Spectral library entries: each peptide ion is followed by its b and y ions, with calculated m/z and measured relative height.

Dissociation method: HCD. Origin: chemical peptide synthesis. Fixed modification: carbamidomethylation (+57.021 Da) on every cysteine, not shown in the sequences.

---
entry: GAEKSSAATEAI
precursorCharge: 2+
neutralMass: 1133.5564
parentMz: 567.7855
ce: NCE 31
peak_list:
- {productMz: 129.066, ab: 18, annotation: "b2"}
- {productMz: 132.102, ab: 71, annotation: "y1"}
- {productMz: 203.139, ab: 96, annotation: "y2"}
- {productMz: 386.203, ab: 20, annotation: "b4"}
- {productMz: 402.198, ab: 39, annotation: "b9^2+"}
- {productMz: 502.238, ab: 26, annotation: "b11^2+"}
- {productMz: 631.305, ab: 23, annotation: "b7"}
- {productMz: 702.342, ab: 90, annotation: "b8"}
- {productMz: 803.389, ab: 62, annotation: "b9"}
- {productMz: 932.432, ab: 100, annotation: "b10"}
- {productMz: 1003.469, ab: 50, annotation: "b11"}

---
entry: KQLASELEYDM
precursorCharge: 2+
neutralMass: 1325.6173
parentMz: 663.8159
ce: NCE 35
peak_list:
- {productMz: 150.058, ab: 95, annotation: "y1"}
- {productMz: 257.161, ab: 11, annotation: "b2"}
- {productMz: 265.085, ab: 100, annotation: "y2"}
- {productMz: 329.182, ab: 2, annotation: "b6^2+"}
- {productMz: 370.245, ab: 22, annotation: "b3"}
- {productMz: 385.724, ab: 2, annotation: "b7^2+"}
- {productMz: 428.149, ab: 9, annotation: "y3"}
- {productMz: 441.282, ab: 23, annotation: "b4"}
- {productMz: 528.314, ab: 10, annotation: "b5"}
- {productMz: 657.357, ab: 46, annotation: "b6"}
- {productMz: 770.441, ab: 37, annotation: "b7"}
- {productMz: 899.483, ab: 50, annotation: "b8"}
- {productMz: 1062.547, ab: 7, annotation: "b9"}
- {productMz: 1177.573, ab: 10, annotation: "b10"}

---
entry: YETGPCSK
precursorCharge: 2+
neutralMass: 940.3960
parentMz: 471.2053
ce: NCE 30
peak_list:
- {productMz: 147.113, ab: 5, annotation: "y1"}
- {productMz: 234.145, ab: 6, annotation: "y2"}
- {productMz: 293.113, ab: 32, annotation: "b2"}
- {productMz: 325.152, ab: 2, annotation: "y6^2+"}
- {productMz: 394.175, ab: 5, annotation: "y3"}
- {productMz: 491.228, ab: 22, annotation: "y4"}
- {productMz: 548.250, ab: 26, annotation: "y5"}
- {productMz: 649.297, ab: 100, annotation: "y6"}
- {productMz: 778.340, ab: 20, annotation: "y7"}

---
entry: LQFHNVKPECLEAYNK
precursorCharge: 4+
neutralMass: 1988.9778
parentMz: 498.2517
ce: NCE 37
peak_list:
- {productMz: 147.113, ab: 73, annotation: "y1"}
- {productMz: 242.150, ab: 46, annotation: "b2"}
- {productMz: 261.156, ab: 100, annotation: "y2"}
- {productMz: 263.642, ab: 3, annotation: "b4^2+"}
- {productMz: 365.198, ab: 4, annotation: "b9^3+"}
- {productMz: 418.541, ab: 4, annotation: "b10^3+"}
- {productMz: 424.219, ab: 50, annotation: "y3"}
- {productMz: 434.245, ab: 4, annotation: "b7^2+"}
- {productMz: 495.256, ab: 83, annotation: "y4"}
- {productMz: 526.277, ab: 16, annotation: "b4"}
- {productMz: 534.596, ab: 10, annotation: "y13^3+"}
- {productMz: 547.293, ab: 12, annotation: "b9^2+"}
- {productMz: 562.258, ab: 27, annotation: "y9^2+"}
- {productMz: 624.299, ab: 54, annotation: "y5"}
- {productMz: 626.305, ab: 29, annotation: "y15^3+"}
- {productMz: 626.306, ab: 29, annotation: "y10^2+"}
- {productMz: 627.308, ab: 27, annotation: "b10^2+"}
- {productMz: 640.320, ab: 26, annotation: "b5"}
- {productMz: 683.850, ab: 5, annotation: "b11^2+"}
- {productMz: 732.861, ab: 5, annotation: "y12^2+"}
- {productMz: 737.383, ab: 22, annotation: "y6"}
- {productMz: 739.389, ab: 43, annotation: "b6"}
- {productMz: 748.372, ab: 15, annotation: "b12^2+"}
- {productMz: 897.413, ab: 9, annotation: "y7"}
- {productMz: 1026.456, ab: 5, annotation: "y8"}
- {productMz: 1123.509, ab: 21, annotation: "y9"}

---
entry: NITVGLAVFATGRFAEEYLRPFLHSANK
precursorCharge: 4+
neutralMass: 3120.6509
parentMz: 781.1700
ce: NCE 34
peak_list:
- {productMz: 147.113, ab: 25, annotation: "y1"}
- {productMz: 228.134, ab: 71, annotation: "b2"}
- {productMz: 261.156, ab: 31, annotation: "y2"}
- {productMz: 329.182, ab: 25, annotation: "b3"}
- {productMz: 332.193, ab: 14, annotation: "y3"}
- {productMz: 419.225, ab: 27, annotation: "y4"}
- {productMz: 485.272, ab: 7, annotation: "b5"}
- {productMz: 556.284, ab: 8, annotation: "y5"}
- {productMz: 669.368, ab: 7, annotation: "y6"}
- {productMz: 673.372, ab: 10, annotation: "y11^2+"}
- {productMz: 737.894, ab: 10, annotation: "y12^2+"}
- {productMz: 785.406, ab: 10, annotation: "y20^3+"}
- {productMz: 818.429, ab: 10, annotation: "y21^3+"}
- {productMz: 818.437, ab: 10, annotation: "b22^3+"}
- {productMz: 842.108, ab: 29, annotation: "y22^3+"}
- {productMz: 898.810, ab: 64, annotation: "y24^3+"}
- {productMz: 913.489, ab: 10, annotation: "y8"}
- {productMz: 931.833, ab: 15, annotation: "y25^3+"}
- {productMz: 965.515, ab: 100, annotation: "y26^3+"}
- {productMz: 1347.711, ab: 11, annotation: "y24^2+"}

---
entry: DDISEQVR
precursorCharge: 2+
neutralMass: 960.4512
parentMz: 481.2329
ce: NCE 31
peak_list:
- {productMz: 175.119, ab: 7, annotation: "y1"}
- {productMz: 231.061, ab: 14, annotation: "b2"}
- {productMz: 266.148, ab: 1, annotation: "y4^2+"}
- {productMz: 274.187, ab: 3, annotation: "y2"}
- {productMz: 309.664, ab: 1, annotation: "y5^2+"}
- {productMz: 344.145, ab: 2, annotation: "b3"}
- {productMz: 366.206, ab: 1, annotation: "y6^2+"}
- {productMz: 402.246, ab: 9, annotation: "y3"}
- {productMz: 431.177, ab: 1, annotation: "b4"}
- {productMz: 531.289, ab: 17, annotation: "y4"}
- {productMz: 618.321, ab: 100, annotation: "y5"}
- {productMz: 731.405, ab: 19, annotation: "y6"}
- {productMz: 846.432, ab: 1, annotation: "y7"}

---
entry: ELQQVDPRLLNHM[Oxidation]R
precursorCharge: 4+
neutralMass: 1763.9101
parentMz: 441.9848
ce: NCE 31
peak_list:
- {productMz: 175.119, ab: 6, annotation: "y1"}
- {productMz: 230.110, ab: 5, annotation: "y3^2+"}
- {productMz: 243.134, ab: 3, annotation: "b2"}
- {productMz: 287.132, ab: 2, annotation: "y4^2+"}
- {productMz: 322.154, ab: 4, annotation: "y2"}
- {productMz: 351.531, ab: 88, annotation: "y8^3+"}
- {productMz: 371.193, ab: 2, annotation: "b3"}
- {productMz: 389.873, ab: 2, annotation: "y9^3+"}
- {productMz: 422.896, ab: 2, annotation: "y10^3+"}
- {productMz: 459.213, ab: 4, annotation: "y3"}
- {productMz: 478.266, ab: 1, annotation: "y7^2+"}
- {productMz: 499.251, ab: 1, annotation: "b4"}
- {productMz: 526.793, ab: 100, annotation: "y8^2+"}
- {productMz: 573.256, ab: 3, annotation: "y4"}
- {productMz: 584.306, ab: 6, annotation: "y9^2+"}
- {productMz: 633.840, ab: 5, annotation: "y10^2+"}
- {productMz: 686.340, ab: 1, annotation: "y5"}
- {productMz: 697.870, ab: 1, annotation: "y11^2+"}
- {productMz: 799.424, ab: 1, annotation: "y6"}

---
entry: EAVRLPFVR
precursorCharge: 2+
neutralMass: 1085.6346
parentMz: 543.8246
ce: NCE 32
peak_list:
- {productMz: 175.119, ab: 100, annotation: "y1"}
- {productMz: 201.087, ab: 15, annotation: "b2"}
- {productMz: 274.187, ab: 4, annotation: "y2"}
- {productMz: 316.200, ab: 4, annotation: "y5^2+"}
- {productMz: 394.250, ab: 5, annotation: "y6^2+"}
- {productMz: 443.785, ab: 9, annotation: "y7^2+"}
- {productMz: 456.257, ab: 16, annotation: "b4"}
- {productMz: 479.303, ab: 59, annotation: "y8^2+"}
- {productMz: 518.309, ab: 63, annotation: "y4"}
- {productMz: 569.341, ab: 13, annotation: "b5"}
- {productMz: 631.393, ab: 36, annotation: "y5"}
- {productMz: 813.462, ab: 34, annotation: "b7"}
- {productMz: 912.530, ab: 36, annotation: "b8"}

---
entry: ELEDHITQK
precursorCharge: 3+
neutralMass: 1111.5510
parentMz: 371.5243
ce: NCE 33
peak_list:
- {productMz: 147.113, ab: 95, annotation: "y1"}
- {productMz: 243.134, ab: 7, annotation: "b2"}
- {productMz: 275.171, ab: 27, annotation: "y2"}
- {productMz: 313.685, ab: 74, annotation: "y5^2+"}
- {productMz: 371.198, ab: 40, annotation: "y6^2+"}
- {productMz: 376.219, ab: 100, annotation: "y3"}
- {productMz: 435.719, ab: 27, annotation: "y7^2+"}
- {productMz: 489.303, ab: 61, annotation: "y4"}
- {productMz: 492.261, ab: 6, annotation: "y8^2+"}
- {productMz: 626.362, ab: 19, annotation: "y5"}
- {productMz: 741.389, ab: 10, annotation: "y6"}
- {productMz: 870.432, ab: 3, annotation: "y7"}

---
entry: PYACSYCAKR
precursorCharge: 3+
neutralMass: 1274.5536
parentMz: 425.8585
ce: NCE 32
peak_list:
- {productMz: 175.119, ab: 54, annotation: "y1"}
- {productMz: 187.629, ab: 1, annotation: "y3^2+"}
- {productMz: 261.123, ab: 25, annotation: "b2"}
- {productMz: 267.644, ab: 7, annotation: "y4^2+"}
- {productMz: 303.214, ab: 16, annotation: "y2"}
- {productMz: 332.160, ab: 17, annotation: "b3"}
- {productMz: 349.176, ab: 12, annotation: "y5^2+"}
- {productMz: 374.251, ab: 45, annotation: "y3"}
- {productMz: 392.692, ab: 11, annotation: "y6^2+"}
- {productMz: 472.707, ab: 63, annotation: "y7^2+"}
- {productMz: 492.191, ab: 10, annotation: "b4"}
- {productMz: 508.226, ab: 43, annotation: "y8^2+"}
- {productMz: 534.282, ab: 92, annotation: "y4"}
- {productMz: 551.228, ab: 3, annotation: "b9^2+"}
- {productMz: 579.223, ab: 9, annotation: "b5"}
- {productMz: 589.758, ab: 19, annotation: "y9^2+"}
- {productMz: 697.345, ab: 51, annotation: "y5"}
- {productMz: 784.377, ab: 100, annotation: "y6"}
- {productMz: 944.408, ab: 49, annotation: "y7"}
- {productMz: 1015.445, ab: 18, annotation: "y8"}

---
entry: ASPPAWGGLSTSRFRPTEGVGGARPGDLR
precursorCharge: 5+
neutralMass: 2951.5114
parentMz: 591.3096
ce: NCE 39
peak_list:
- {productMz: 159.076, ab: 4, annotation: "b2"}
- {productMz: 175.119, ab: 11, annotation: "y1"}
- {productMz: 256.129, ab: 1, annotation: "b3"}
- {productMz: 262.152, ab: 1, annotation: "y7^3+"}
- {productMz: 279.156, ab: 2, annotation: "y5^2+"}
- {productMz: 288.203, ab: 100, annotation: "y2"}
- {productMz: 353.182, ab: 1, annotation: "b4"}
- {productMz: 357.206, ab: 1, annotation: "y6^2+"}
- {productMz: 392.725, ab: 1, annotation: "y7^2+"}
- {productMz: 403.230, ab: 1, annotation: "y3"}
- {productMz: 421.236, ab: 1, annotation: "y8^2+"}
- {productMz: 449.746, ab: 1, annotation: "y9^2+"}
- {productMz: 460.251, ab: 1, annotation: "y4"}
- {productMz: 461.244, ab: 1, annotation: "y14^3+"}
- {productMz: 499.281, ab: 1, annotation: "y10^2+"}
- {productMz: 513.278, ab: 1, annotation: "y15^3+"}
- {productMz: 527.791, ab: 2, annotation: "y11^2+"}
- {productMz: 557.304, ab: 7, annotation: "y5"}
- {productMz: 562.301, ab: 1, annotation: "y16^3+"}
- {productMz: 592.313, ab: 1, annotation: "y12^2+"}
- {productMz: 642.836, ab: 1, annotation: "y13^2+"}
- {productMz: 643.345, ab: 1, annotation: "y18^3+"}
- {productMz: 652.662, ab: 1, annotation: "b19^3+"}
- {productMz: 677.028, ab: 1, annotation: "y19^3+"}
- {productMz: 685.685, ab: 1, annotation: "b20^3+"}
- {productMz: 691.363, ab: 2, annotation: "y14^2+"}
- {productMz: 706.038, ab: 1, annotation: "y20^3+"}
- {productMz: 762.740, ab: 1, annotation: "y22^3+"}
- {productMz: 781.747, ab: 2, annotation: "y23^3+"}
- {productMz: 786.408, ab: 1, annotation: "b15^2+"}
- {productMz: 799.412, ab: 1, annotation: "b24^3+"}
- {productMz: 831.763, ab: 1, annotation: "b25^3+"}
- {productMz: 837.425, ab: 1, annotation: "b9"}
- {productMz: 843.774, ab: 2, annotation: "y24^3+"}
- {productMz: 867.453, ab: 1, annotation: "y25^3+"}
- {productMz: 885.458, ab: 1, annotation: "b17^2+"}
- {productMz: 964.514, ab: 1, annotation: "y18^2+"}
- {productMz: 978.490, ab: 1, annotation: "b19^2+"}